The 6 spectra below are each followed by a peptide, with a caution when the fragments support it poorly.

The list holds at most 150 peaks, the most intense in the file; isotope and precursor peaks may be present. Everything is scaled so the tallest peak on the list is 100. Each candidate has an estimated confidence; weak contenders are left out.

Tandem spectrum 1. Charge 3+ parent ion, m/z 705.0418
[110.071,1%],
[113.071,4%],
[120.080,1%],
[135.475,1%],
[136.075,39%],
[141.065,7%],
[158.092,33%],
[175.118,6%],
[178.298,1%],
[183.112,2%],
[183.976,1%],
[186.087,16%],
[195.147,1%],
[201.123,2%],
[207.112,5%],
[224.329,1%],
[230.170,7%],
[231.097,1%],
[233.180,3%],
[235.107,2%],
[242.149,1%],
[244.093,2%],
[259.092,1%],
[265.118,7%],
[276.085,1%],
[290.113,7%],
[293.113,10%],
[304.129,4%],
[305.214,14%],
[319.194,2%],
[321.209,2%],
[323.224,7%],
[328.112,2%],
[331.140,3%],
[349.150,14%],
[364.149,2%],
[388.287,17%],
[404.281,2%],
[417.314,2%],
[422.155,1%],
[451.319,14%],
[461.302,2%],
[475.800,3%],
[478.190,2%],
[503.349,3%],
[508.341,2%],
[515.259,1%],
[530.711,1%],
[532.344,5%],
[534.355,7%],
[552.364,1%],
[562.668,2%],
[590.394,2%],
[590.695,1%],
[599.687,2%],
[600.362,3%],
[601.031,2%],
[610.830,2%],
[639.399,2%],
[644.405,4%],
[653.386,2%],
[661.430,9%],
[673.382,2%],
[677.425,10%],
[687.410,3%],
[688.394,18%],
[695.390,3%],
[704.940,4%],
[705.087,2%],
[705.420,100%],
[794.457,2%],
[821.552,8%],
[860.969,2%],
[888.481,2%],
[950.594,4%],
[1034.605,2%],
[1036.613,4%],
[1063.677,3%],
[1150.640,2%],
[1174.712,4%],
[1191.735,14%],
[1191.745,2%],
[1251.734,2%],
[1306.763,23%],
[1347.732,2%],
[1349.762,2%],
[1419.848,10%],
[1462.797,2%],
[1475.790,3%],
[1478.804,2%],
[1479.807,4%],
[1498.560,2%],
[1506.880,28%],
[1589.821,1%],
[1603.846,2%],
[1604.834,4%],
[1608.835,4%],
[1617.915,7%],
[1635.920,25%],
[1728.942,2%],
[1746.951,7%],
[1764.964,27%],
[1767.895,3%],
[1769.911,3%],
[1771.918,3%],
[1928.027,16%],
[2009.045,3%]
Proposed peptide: NAYEESLDQLETLK[TMTpro]R [almost certain, 99%]
Backbone bonds with an ion: 11 of 14; Residues the ladder does not order: N1-A2, T12-K14
Fragment ions: imm. Y at 136.075 | a2 at 158.092 | y10 at 1506.880 | y12 at 1764.964 | y11 at 1635.920 | y8 at 1306.763 | b2 at 186.087 | y13 at 1928.027 | b3 at 349.150 | cleaved tag at 305.214 | y7 at 1191.735 | y9 at 1419.848 | int(YE) at 293.113 | y4 at 821.552 | y11-H2O at 1617.915 | int(YE-CO) at 265.118 | y12-H2O at 1746.951 | y1 at 175.118 | int(AY-CO) at 207.112 | y6^2 at 532.344 | y5 at 950.594 | y7-NH3 at 1174.712 | b3-H2O at 331.140 | y5^2 at 475.800 | y6 at 1063.677 | int(DQ) at 244.093 | y2-NH3 at 590.394 | int(AY) at 235.107 | int(SL) at 201.123 | int(AYE) at 364.149 | int(SL-H2O) at 183.112 | b4 at 478.190 | int(YEE) at 422.155 | int(ET) at 231.097 | int(QL) at 242.149 | int(EE) at 259.092

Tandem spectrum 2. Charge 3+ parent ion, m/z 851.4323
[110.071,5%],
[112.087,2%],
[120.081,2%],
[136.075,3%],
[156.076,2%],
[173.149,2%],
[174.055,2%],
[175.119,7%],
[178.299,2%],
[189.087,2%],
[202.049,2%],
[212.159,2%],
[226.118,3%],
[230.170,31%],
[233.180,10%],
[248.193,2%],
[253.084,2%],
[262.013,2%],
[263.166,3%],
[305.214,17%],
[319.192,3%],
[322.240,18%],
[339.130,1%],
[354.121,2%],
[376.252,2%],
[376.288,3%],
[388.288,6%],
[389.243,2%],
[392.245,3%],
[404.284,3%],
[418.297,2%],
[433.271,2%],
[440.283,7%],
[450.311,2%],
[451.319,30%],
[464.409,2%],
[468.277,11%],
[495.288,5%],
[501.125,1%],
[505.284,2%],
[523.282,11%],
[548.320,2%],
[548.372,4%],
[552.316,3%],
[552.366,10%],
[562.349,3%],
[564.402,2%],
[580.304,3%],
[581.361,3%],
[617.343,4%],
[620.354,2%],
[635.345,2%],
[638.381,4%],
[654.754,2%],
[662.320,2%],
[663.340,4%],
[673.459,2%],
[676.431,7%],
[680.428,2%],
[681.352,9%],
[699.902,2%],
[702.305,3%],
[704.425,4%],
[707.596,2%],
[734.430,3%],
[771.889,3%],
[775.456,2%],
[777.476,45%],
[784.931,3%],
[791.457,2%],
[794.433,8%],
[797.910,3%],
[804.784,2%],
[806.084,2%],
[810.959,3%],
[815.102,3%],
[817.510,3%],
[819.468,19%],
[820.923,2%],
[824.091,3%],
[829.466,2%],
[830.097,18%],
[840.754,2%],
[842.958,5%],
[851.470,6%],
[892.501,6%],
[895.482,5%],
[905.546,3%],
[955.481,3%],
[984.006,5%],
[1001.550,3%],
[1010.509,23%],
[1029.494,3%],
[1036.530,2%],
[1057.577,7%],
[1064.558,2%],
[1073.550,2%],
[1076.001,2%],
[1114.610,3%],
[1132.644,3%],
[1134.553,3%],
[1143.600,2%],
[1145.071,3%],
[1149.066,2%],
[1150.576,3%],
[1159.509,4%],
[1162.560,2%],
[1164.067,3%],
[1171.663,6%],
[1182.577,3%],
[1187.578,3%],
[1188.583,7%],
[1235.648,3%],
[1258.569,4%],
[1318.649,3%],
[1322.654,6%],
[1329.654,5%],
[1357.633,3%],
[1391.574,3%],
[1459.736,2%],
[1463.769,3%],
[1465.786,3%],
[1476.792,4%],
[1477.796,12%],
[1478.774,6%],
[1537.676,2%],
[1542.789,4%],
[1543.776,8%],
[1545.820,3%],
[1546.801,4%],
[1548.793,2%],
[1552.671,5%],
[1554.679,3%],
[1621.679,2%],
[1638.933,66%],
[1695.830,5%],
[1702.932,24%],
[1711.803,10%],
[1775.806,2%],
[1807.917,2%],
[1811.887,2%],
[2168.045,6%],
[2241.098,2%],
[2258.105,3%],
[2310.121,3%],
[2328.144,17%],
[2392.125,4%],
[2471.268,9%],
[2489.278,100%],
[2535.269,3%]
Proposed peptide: [+304.2071]-W[+31.9898]GTLTDC[+45.9877]VVM[+15.9949]RDPQTK[+304.2071] [about even, 40%]; alternatively another sequence or form [about even, 60%]
Fragment ions: y4 at 777.476 | y1 at 451.319 | b6 at 1010.509 | p-CH4SO^3 at 830.097 | cleaved tag at 305.214 | b1 at 523.282 | b12-CH4SO at 1711.803 | y2 at 552.366 | b3 at 681.352 | b4 at 794.433 | y10-CH4SO at 1478.774 | y5 at 892.501 | b5 at 895.482 | a1 at 495.288 | a9 at 1329.654 | b8 at 1258.569 | b7 at 1159.509 | b3-H2O at 663.340 | b9 at 1357.633 | y10^2 at 771.889 | b2 at 580.304 | y4^2 at 389.243 | b12 at 1775.806 | y3 at 680.428 | imm. R-NH3 at 112.087

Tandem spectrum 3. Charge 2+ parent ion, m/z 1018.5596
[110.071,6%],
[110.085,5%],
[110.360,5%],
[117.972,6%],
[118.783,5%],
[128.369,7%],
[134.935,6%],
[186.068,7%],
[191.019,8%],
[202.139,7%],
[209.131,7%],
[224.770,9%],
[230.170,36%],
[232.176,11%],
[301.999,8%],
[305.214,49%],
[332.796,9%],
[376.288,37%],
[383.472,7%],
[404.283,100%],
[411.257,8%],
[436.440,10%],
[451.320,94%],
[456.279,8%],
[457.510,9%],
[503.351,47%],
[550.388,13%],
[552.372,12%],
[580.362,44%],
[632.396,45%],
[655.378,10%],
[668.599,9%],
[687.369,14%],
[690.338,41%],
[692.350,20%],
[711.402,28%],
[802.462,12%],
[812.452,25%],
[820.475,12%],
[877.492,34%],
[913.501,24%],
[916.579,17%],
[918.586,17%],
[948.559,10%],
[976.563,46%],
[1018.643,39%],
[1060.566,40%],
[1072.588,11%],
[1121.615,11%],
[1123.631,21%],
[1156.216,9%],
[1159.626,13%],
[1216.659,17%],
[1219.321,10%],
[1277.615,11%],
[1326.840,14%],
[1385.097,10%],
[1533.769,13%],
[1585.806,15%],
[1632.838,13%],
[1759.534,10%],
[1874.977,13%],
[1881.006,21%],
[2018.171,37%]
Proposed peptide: [TMTpro]-VVESTGVFTTMEK[TMTpro] [highly likely, 90%]
Backbone bonds with an ion: 11 of 12; Specificity: one end was not made by the enzyme; Residues the ladder does not order: S4-T5
Fragment ions: b1 at 404.283 | y1 at 451.320 | cleaved tag at 305.214 | b2 at 503.351 | b7 at 976.563 | b3 at 632.396 | y2 at 580.362 | y6 at 1060.566 | a1 at 376.288 | b6 at 877.492 | y3 at 711.402 | y4 at 812.452 | y5 at 913.501 | b8 at 1123.631 | y8 at 1216.659 | b12 at 1585.806 | y12 at 1632.838 | y7 at 1159.626 | y11 at 1533.769 | b5-H2O at 802.462 | b5 at 820.475

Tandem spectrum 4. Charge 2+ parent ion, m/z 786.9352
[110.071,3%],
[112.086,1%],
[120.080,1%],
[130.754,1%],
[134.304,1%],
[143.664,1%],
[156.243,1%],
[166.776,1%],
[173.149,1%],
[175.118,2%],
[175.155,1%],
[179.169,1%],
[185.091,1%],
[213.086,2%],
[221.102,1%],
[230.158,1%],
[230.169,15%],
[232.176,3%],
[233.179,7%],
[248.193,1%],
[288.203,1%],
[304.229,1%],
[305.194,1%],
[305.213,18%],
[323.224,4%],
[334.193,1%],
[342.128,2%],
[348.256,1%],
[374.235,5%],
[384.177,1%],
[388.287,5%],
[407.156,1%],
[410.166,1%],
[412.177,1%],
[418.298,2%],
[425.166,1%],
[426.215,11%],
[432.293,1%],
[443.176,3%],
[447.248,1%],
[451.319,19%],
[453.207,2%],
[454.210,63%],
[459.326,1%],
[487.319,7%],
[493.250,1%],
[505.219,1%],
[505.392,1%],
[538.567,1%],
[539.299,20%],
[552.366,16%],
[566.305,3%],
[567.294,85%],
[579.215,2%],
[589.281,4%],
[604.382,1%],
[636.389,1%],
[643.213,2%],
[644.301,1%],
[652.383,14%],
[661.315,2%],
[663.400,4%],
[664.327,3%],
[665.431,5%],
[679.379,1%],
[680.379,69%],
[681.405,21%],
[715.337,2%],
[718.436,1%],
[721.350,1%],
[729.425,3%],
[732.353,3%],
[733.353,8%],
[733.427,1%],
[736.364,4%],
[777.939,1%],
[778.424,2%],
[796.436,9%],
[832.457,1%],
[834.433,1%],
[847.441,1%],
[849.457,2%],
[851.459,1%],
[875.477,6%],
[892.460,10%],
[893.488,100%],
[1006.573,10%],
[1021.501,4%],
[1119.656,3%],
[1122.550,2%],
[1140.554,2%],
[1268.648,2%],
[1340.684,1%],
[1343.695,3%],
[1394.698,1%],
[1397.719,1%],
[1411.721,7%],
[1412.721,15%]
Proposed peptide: [+304.2071]-C[+45.9877]IIPN[+0.9840]ETK[+304.2071] [about even, 45%]; alternatively [+304.2071]-C[+45.9877]LIPN[+0.9840]ETK[+304.2071] [about even, 45%]
Leucine and isoleucine cannot be told apart here.
Fragment ions under the best match: y5 at 893.488 | b2 at 567.294 | b3 at 680.379 | b1 at 454.210 | y3 at 681.405 | a2 at 539.299 | y1 at 451.319 | cleaved tag at 305.213 | y2 at 552.366 | a3 at 652.383 | a1 at 426.215 | b5 at 892.460 | y6 at 1006.573 | y4 at 796.436 | y5-H2O at 875.477 | b6 at 1021.501 | y3-H2O at 663.400 | y7 at 1119.656 | int(PN[+0.9840]ET) at 443.176 | p-NH3^2 at 778.424 | b7 at 1122.550 | int(PN[+0.9840]E) at 342.128 | int(PN[+0.9840]) at 213.086 | y5^2 at 447.248 | int(PN[+0.9840]-CO) at 185.091

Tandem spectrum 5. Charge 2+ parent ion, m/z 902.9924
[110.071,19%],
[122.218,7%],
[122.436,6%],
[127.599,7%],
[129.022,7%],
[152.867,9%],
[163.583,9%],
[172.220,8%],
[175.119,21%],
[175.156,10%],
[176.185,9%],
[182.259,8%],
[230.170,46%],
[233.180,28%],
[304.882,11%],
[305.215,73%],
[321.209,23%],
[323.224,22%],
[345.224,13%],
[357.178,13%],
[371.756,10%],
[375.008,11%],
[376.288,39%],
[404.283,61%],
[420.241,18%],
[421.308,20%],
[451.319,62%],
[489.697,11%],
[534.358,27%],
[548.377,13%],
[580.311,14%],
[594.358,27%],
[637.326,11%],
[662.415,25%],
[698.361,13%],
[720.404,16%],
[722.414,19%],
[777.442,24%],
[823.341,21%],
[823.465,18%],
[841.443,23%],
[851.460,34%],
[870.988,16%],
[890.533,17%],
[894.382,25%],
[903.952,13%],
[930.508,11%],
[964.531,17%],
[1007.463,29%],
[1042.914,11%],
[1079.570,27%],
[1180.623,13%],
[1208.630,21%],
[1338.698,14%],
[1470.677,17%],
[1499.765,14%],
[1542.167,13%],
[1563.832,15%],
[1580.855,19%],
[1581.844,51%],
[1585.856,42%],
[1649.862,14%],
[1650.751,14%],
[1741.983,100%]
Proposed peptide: [TMTpro]-VW[Trp->Kynurenin]EQIDQM[Oxidation]K[TMTpro] [highly likely, 90%]
Backbone bonds with an ion: 6 of 8; Residues the ladder does not order: E3-Q4, Q7-M8
Fragment ions: cleaved tag at 305.215 | y1 at 451.319 | b1 at 404.283 | a1 at 376.288 | b4 at 851.460 | y2-CH4SO at 534.358 | b2 at 594.358 | b6 at 1079.570 | y3-CH4SO at 662.415 | y4-CH4SO at 777.442 | y4 at 841.443 | a4 at 823.465 | y5-CH4SO at 890.533 | p-CH4SO^2 at 870.988 | int(QID) at 357.178

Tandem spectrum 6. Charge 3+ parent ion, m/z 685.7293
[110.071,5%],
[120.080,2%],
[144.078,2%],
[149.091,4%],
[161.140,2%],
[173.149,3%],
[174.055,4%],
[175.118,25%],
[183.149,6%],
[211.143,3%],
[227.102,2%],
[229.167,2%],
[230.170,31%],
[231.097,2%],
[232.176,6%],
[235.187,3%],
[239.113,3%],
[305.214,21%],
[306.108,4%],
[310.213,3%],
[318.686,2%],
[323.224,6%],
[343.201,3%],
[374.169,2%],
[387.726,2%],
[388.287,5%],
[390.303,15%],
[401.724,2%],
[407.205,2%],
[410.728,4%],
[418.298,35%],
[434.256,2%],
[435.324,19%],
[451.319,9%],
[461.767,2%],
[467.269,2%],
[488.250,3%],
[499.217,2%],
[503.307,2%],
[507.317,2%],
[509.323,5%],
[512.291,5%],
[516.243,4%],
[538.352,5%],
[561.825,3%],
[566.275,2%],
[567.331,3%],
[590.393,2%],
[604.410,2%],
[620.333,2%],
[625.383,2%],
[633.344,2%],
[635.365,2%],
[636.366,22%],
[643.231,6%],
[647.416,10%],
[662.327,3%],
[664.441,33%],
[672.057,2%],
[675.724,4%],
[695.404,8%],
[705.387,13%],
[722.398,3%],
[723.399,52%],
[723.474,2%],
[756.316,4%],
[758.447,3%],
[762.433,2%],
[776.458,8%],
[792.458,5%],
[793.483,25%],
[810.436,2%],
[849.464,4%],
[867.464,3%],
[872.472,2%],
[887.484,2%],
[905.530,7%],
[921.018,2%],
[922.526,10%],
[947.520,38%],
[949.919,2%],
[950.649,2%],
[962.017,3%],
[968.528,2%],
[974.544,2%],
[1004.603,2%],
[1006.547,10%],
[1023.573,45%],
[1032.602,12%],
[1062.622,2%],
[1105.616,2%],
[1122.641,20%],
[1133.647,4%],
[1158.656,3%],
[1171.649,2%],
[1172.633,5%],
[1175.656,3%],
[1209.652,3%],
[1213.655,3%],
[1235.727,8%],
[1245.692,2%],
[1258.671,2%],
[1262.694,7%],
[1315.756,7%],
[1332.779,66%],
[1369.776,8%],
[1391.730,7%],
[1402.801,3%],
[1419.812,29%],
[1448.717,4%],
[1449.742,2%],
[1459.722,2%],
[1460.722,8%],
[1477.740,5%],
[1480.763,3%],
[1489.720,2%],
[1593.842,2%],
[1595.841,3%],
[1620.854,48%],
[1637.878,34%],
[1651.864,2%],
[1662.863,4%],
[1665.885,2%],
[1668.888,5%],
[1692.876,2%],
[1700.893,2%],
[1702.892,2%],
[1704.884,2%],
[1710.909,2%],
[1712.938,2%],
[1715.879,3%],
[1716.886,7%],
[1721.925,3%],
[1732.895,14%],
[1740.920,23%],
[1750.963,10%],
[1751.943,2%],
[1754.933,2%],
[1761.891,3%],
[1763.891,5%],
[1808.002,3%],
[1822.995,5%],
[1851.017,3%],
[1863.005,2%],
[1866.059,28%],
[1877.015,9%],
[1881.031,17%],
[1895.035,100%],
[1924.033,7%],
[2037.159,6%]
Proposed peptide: [TMTpro]-IW[Dioxidation]SPLVTEEGK[TMTpro]R [highly likely, 90%]
Backbone bonds with an ion: 10 of 11; Residues the ladder does not order: G10-K11
Fragment ions: y9 at 1332.779 | b3 at 723.399 | y11-NH3 at 1620.854 | y6 at 1023.573 | b1 at 418.298 | y11 at 1637.878 | y3 at 664.441 | y10 at 1419.812 | y4 at 793.483 | y1 at 175.118 | b2 at 636.366 | cleaved tag at 305.214 | y7 at 1122.641 | a1 at 390.303 | b3-H2O at 705.387 | b6 at 1032.602 | y6-NH3 at 1006.547 | y5 at 922.526 | y3-NH3 at 647.416 | y4-NH3 at 776.458 | a3 at 695.404 | y8 at 1235.727 | b9 at 1391.730 | b8 at 1262.694 | y9-NH3 at 1315.756 | int(PL-CO) at 183.149 | y6^2 at 512.291 | int(W[Dioxidation]SPL) at 516.243 | b7 at 1133.647 | int(W[Dioxidation]S) at 306.108 | int(PL) at 211.143 | y7^2 at 561.825 | int(PLV) at 310.213 | int(TE) at 231.097 | y7-NH3 at 1105.616 | y2-NH3 at 590.393 | y11-H2O^2 at 810.436 | y5^2 at 461.767 | a6 at 1004.603

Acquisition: Material from Mus musculus was analysed. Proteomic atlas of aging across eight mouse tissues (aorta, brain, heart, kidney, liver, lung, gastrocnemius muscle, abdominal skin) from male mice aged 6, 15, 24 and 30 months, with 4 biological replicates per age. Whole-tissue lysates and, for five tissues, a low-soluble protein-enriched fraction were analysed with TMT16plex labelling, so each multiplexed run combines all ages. Enzyme: trypsin. Instrument | Orbitrap Fusion Lumos.